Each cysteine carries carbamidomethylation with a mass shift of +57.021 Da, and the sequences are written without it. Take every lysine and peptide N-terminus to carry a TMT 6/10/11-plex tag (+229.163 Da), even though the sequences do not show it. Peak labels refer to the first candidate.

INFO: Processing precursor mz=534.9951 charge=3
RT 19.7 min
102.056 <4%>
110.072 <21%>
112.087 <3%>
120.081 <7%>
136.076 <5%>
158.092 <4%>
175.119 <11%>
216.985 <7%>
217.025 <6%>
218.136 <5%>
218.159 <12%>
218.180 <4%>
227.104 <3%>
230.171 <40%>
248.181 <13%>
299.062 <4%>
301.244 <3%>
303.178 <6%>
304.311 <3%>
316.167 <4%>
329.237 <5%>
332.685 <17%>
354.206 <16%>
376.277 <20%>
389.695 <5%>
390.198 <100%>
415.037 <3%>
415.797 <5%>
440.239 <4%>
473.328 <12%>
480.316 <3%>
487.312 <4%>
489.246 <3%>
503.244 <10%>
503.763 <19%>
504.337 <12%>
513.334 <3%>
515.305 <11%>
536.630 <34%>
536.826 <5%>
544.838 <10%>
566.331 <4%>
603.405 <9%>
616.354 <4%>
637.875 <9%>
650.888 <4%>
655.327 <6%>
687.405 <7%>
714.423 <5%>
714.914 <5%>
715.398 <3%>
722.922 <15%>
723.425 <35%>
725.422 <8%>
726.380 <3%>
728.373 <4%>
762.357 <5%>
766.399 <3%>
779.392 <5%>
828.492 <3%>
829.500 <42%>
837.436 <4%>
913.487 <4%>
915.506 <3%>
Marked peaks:
376.277	y(1) +K
473.328	y(2) +P
415.797	y(3)++ +K
480.316	y(4)++ +E
544.838	y(5)++ +E
637.875	y(7)++ +AD
329.237	b(1) +V
515.305	b(3) +AD
301.244	a(1)
487.312	a(3)
102.056	imm E
230.171	whole tag
ID: VADEEKPK
ID confidence: 90%
Monoisotopic mass: 1601.9597 Da
Matched intensity: 19%
Neutral mass: 1601.963 Da
Order taken from the database: A2-D3

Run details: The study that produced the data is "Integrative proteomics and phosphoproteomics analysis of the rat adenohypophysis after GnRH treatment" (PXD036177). The sample was obtained from Rattus norvegicus. The sample: material: adenohypophysis; multiplexed conditions: negative control and GnRH (gonadorelin) treated. The protein sample was treated with trypsin for digestion. Spectra from Q Exactive HF, fragmentation method HCD.